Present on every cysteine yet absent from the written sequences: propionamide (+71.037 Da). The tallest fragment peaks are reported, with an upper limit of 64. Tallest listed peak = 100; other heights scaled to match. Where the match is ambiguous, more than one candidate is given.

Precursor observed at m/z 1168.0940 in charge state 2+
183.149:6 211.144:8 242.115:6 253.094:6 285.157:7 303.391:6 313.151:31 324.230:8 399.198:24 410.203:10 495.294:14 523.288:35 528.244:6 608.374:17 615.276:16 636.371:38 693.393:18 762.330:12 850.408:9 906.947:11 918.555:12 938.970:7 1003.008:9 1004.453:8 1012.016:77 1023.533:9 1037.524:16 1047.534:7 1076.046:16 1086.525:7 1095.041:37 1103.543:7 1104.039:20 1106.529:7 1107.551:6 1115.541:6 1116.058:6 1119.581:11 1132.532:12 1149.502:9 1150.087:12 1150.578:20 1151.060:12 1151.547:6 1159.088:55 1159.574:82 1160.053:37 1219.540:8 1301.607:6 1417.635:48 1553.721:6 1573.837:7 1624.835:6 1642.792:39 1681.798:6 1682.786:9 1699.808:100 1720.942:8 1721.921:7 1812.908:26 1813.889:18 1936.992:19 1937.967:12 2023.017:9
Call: PSGAPIIGPKPTSQNQFSEHDK
Match probability: 99%
Alternatives: none in contention
PTMs: none
Elemental formula: C102H159N29O34
Calculated mass: 2334.1604 Da
Mass error: +5.6 ppm
Share of listed intensity explained: 77%
Backbone bonds with an ion: 17 of 21
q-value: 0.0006
Protein match: Tight junction protein 1 (TJP1, Q07157)
Location: 1300-1321
Measured neutral mass: 2334.173 Da
Fragment annotation: 1699.808 = y(15), 1159.574 = p-NH3++, 1012.016 = y(18)++, 1159.088 = p-H2O++, 1417.635 = y(12), 1642.792 = y(14), 636.371 = b(7), 1095.041 = b(21)++, 523.288 = b(6), 313.151 = b(4), 1812.908 = y(16), 399.198 = y(3), 1936.992 = b(19), 693.393 = b(8), 608.374 = a(7), 1037.524 = b(20)++, 1076.046 = y(20)++, 615.276 = y(5), 495.294 = a(6), 918.555 = b(10), 1119.581 = y(21)++, 906.947 = y(16)++, 410.203 = b(5), 850.408 = y(15)++, 1003.008 = y(18)-H2O++, 2023.017 = y(18), 1682.786 = y(15)-NH3, 324.230 = int PII, 211.144 = int PI, 1004.453 = y(8), 1219.540 = y(10), 1047.534 = y(19)++, 285.157 = a(4), 1573.837 = b(16), 1086.525 = b(21)-NH3++, 528.244 = y(4), 242.115 = b(3), 1681.798 = y(15)-H2O, 183.149 = int PI-CO, 253.094 = int HD

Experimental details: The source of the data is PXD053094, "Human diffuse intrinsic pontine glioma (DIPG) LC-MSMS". Sample species: Homo sapiens. The sample: material: anti-Flag immunoprecipitate from whole-cell lysate; extract: Flag affinity pull-down, SDS-PAGE gel bands. Proteins were digested with trypsin. Tandem mass spectra were obtained on Q Exactive HF by means of HCD fragmentation.